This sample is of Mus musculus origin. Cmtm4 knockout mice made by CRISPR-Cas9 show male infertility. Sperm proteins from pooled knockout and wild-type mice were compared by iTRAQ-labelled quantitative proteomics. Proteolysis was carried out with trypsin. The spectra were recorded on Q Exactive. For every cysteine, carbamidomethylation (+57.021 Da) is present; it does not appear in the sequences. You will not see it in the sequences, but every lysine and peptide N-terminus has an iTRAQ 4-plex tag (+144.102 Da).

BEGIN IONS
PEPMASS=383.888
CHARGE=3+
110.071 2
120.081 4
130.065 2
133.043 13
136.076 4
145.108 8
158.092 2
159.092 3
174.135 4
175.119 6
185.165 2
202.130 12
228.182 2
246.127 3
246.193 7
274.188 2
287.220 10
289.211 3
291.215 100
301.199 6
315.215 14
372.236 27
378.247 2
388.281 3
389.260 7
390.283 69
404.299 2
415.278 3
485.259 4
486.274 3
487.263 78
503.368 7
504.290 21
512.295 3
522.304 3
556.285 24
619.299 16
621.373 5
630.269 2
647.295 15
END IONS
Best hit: GLGDCLVK, 99%
Modifications: only the fixed ones; Calculated monoisotopic mass: 1148.6467 Da; Share of listed intensity explained: 75%; Backbone bonds with an ion: 7 of 7; Precursor neutral mass: 1148.642 Da; Stretches of unproven order: none
Peak annotations:
ion	m/z
immonium C(cam)	133.043
cleaved tag	145.108
a1	174.135
b1	202.130
y1-NH3	274.188
a2	287.220
y1	291.215
b2	315.215
b3	372.236
y2	390.283
b4	487.263
y3	503.368
a5	619.299
b5	647.295